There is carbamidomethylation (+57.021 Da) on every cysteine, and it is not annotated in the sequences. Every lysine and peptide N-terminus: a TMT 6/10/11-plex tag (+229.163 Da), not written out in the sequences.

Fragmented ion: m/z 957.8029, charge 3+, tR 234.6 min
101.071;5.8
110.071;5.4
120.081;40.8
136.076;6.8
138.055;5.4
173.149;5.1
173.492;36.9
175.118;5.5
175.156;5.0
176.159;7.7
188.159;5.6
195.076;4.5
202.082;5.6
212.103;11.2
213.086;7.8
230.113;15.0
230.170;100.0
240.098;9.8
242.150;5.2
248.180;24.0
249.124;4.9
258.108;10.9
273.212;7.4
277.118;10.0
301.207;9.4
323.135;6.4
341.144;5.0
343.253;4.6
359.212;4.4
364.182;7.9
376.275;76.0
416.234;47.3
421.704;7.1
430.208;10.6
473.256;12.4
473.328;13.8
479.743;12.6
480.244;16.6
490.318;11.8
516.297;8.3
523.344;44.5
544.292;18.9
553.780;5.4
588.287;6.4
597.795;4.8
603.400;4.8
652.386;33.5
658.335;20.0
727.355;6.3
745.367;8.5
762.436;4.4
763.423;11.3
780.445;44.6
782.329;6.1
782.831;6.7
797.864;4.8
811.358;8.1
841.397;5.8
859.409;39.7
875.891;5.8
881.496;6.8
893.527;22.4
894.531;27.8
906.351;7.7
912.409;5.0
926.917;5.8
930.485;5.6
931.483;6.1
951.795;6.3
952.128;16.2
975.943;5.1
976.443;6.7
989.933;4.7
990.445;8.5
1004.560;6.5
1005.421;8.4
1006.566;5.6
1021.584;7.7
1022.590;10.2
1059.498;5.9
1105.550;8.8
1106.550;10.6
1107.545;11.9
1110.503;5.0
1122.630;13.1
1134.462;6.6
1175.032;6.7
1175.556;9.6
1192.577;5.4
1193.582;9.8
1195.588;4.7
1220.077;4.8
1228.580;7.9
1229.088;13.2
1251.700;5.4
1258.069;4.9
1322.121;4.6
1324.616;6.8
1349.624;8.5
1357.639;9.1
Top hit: ADGANSNVFSMFEQTQIQEFK, carrying a sodium ion in place of a proton (+21.982 Da) at an undetermined site
Match confidence: highly likely
From protein: MYL2 (MYL2, Q8MHY0)
Position in protein: 10-30
Organism: Sus scrofa
Measured neutral mass: 2870.387 Da
Explained peaks: 230.170 is tag ion, 376.275 is y1, 416.234 is b2, 780.445 is y4, 523.344 is y2, 120.081 is imm(F), 859.409 is b7, 652.386 is y3, 893.527 is y5, 658.335 is b5, 544.292 is b4, 952.128 is prec-NH3^3+, 230.113 is QT internal, 1229.088 is y19^2+ isotope, 1122.630 is y7, 473.256 is b3, 1107.545 is y16^2+, 763.423 is y4-NH3, 212.103 is QT-H2O internal, 258.108 is QE internal, 1106.550 is b9 isotope, 277.118 is EF internal, 240.098 is QE-H2O internal, 1175.556 is b10-NH3, 301.207 is b1, 1105.550 is b9, 745.367 is b6, 516.297 is a4, 1228.580 is y19^2+, 1021.584 is y6, 273.212 is a1, 1004.560 is y6-NH3, 727.355 is b6-H2O, 951.795 is prec-H2O^3+, 101.071 is imm(Q), 841.397 is b7-H2O, 202.082 is NS internal, 1192.577 is b10, 242.150 is QI internal, 249.124 is EF-CO internal, 1220.077 is y19-NH3^2+, 762.436 is y4-H2O

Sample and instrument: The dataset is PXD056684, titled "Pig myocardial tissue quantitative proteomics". Sample source (organism): Sus scrofa domesticus. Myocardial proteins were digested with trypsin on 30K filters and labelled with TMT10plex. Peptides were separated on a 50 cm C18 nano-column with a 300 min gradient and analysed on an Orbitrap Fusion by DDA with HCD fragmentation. The sample: strain: Large White; material: myocardial tissue. The digestion used trypsin. Acquisition details: instrument Orbitrap Fusion, fragmentation HCD.